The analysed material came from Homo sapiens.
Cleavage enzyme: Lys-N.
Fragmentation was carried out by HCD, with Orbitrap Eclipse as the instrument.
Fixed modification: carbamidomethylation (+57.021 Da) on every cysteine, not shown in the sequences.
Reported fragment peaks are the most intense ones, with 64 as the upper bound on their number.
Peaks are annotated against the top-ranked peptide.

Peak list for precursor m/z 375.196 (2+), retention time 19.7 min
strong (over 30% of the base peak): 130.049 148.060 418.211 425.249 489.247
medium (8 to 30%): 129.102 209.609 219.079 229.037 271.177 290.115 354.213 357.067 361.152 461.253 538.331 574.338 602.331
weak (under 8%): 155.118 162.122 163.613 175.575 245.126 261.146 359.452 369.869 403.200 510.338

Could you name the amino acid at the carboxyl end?
Glutamate (E)

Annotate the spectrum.
130.049 (y1-H2O+), 148.060 (y1+), 209.609 (b4++), 219.079 (AM(ox) internal), 245.126 (b5++), 261.146 (y2+), 271.177 (b3+), 290.115 (AAM(ox) internal), 354.213 (b4-CH4SO+), 361.152 (AAM(ox)A internal), 403.200 (AM(ox)AL internal), 418.211 (b4+), 425.249 (b5-CH4SO+), 461.253 (a5+), 489.247 (b5+), 538.331 (b6-CH4SO+), 574.338 (a6+), 602.331 (b6+)

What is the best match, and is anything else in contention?
- KAAM(ox)ALE | 98%

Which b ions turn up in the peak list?
b3, b4, b5 and b6.